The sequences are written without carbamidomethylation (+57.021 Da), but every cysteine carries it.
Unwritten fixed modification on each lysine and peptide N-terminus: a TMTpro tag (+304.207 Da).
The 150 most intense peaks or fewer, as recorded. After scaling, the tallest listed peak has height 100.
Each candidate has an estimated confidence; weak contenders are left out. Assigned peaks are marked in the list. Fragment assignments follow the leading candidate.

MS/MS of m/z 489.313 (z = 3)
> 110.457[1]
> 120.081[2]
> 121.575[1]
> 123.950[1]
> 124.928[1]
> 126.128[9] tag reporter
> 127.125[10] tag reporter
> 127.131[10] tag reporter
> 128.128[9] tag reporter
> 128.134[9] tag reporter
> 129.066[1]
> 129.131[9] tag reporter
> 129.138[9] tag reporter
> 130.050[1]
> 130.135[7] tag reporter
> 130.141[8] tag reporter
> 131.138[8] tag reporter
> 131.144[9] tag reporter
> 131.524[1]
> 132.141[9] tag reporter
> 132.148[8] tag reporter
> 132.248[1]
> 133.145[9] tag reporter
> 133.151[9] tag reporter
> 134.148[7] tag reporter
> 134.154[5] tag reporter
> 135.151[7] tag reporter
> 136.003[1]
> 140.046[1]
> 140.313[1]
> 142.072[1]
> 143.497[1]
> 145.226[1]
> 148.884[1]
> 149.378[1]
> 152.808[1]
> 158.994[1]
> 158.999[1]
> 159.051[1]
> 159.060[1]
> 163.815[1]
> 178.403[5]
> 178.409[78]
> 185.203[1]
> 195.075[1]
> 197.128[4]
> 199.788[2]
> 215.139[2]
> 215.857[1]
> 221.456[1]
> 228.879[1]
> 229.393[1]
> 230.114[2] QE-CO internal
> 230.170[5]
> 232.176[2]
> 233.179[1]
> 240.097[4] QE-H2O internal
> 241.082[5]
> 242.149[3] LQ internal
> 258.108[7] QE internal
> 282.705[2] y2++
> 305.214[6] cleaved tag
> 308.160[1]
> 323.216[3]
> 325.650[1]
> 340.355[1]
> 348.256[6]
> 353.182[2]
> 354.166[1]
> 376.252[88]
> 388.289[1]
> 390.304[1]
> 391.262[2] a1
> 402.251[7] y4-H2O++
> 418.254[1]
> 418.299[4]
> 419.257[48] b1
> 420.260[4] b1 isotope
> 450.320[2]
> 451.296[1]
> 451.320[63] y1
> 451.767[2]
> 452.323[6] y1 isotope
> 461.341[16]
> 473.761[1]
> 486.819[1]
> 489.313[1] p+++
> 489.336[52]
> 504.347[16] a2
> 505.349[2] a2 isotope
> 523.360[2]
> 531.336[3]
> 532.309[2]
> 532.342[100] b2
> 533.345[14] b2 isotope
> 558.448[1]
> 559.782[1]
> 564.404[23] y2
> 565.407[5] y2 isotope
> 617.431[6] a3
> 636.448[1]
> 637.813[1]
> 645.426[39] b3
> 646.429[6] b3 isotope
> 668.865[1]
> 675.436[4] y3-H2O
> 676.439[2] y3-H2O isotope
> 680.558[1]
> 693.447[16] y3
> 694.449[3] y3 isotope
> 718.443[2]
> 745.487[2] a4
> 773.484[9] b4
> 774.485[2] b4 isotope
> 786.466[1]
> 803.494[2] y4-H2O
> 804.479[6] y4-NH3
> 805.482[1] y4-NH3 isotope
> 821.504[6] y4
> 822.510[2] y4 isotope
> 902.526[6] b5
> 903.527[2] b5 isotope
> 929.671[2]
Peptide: NLLQELK
Reliability: confident
Chemical formula: C54[13C]14H118N12[15N]4O18
Theoretical neutral mass: 1464.9161 Da
From protein: Structural maintenance of chromosomes protein 4 (SMC4, Q9NTJ3)
Location: 992-998
Species: Homo sapiens

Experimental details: In terms of species, the sample is from Homo sapiens. Experimental condition: strain: HCT116; material: cell lysate; extract: soluble fraction after 48-58 °C heat gradient; multiplexed treatments: water control, O-acetyl-ADP-ribose, ADP-ribose, nicotinamide, NAD, AMP (1 mM each). The proteins underwent trypsin digestion. The instrument in this experiment was Orbitrap Fusion Lumos; ions were fragmented by HCD.